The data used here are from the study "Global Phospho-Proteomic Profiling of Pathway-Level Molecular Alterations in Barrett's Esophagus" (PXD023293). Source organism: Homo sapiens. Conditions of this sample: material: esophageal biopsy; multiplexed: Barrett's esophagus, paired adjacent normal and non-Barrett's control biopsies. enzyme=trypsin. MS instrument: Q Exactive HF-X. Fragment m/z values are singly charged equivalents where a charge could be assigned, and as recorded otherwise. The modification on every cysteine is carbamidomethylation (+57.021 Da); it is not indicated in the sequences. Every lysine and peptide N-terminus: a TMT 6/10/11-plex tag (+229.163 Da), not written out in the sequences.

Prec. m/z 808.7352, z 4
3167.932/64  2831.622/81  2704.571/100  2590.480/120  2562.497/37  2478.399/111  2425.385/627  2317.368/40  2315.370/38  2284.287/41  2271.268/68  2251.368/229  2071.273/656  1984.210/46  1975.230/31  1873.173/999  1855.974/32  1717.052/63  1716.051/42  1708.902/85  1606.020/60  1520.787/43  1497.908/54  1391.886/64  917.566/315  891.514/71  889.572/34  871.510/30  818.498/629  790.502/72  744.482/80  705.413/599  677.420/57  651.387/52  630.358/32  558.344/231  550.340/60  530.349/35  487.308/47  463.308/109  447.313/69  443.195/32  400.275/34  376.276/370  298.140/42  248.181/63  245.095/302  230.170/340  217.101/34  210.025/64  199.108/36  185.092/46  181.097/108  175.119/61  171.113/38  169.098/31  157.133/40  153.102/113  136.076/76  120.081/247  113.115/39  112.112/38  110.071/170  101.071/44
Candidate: GISAFLVPM(ox)PTPGLTLGKKEDK 98%
Modifications: oxidation on M9
Molecular formula: C137[13C]16H255N29[15N]4O39S
Bond coverage: 11 of 21
Protein match: Short-chain specific acyl-CoA dehydrogenase, mitochondrial (ACADS, P16219)
Taxon: Homo sapiens
Order taken from the database: G1-I2, P8-M9, P10-T11, P12-L14, T15-L16, G17-D21
Assigned peaks:
3167.932/64[unknown]  2831.622/81[unknown]  2704.571/100[unknown]  2590.480/120[unknown]  2562.497/37[unknown]  2478.399/111[unknown]  2425.385/627[unknown]  2317.368/40[unknown]  2315.370/38[y15]  2284.287/41[unknown]  2271.268/68[unknown]  2251.368/229[y15-64]  2071.273/656[y13]  1984.210/46[unknown]  1975.230/31[unknown]  1873.173/999[y11]  1855.974/32[unknown]  1717.052/63[unknown]  1716.051/42[unknown]  1708.902/85[unknown]  1606.020/60[y8]  1520.787/43[unknown]  1497.908/54[unknown]  1391.886/64[y6]  917.566/315[b7]  891.514/71[unknown]  889.572/34[a7]  871.510/30[unknown]  818.498/629[b6]  790.502/72[a6]  744.482/80[unknown]  705.413/599[b5]  677.420/57[a5]  651.387/52[unknown]  630.358/32[unknown]  558.344/231[b4]  550.340/60[unknown]  530.349/35[a4]  487.308/47[b3]  463.308/109[unknown]  447.313/69[unknown]  443.195/32[int PM(ox)PT]  400.275/34[b2]  376.276/370[y1]  298.140/42[unknown]  248.181/63[unknown]  245.095/302[int PM(ox)]  230.170/340[tag ion]  217.101/34[int PM(ox)-28]  210.025/64[unknown]  199.108/36[int PT]  185.092/46[unknown]  181.097/108[int PT-18]  175.119/61[unknown]  171.113/38[int GL]  169.098/31[unknown]  157.133/40[unknown]  153.102/113[unknown]  136.076/76[unknown]  120.081/247[F immonium]  113.115/39[unknown]  112.112/38[unknown]  110.071/170[unknown]  101.071/44[unknown]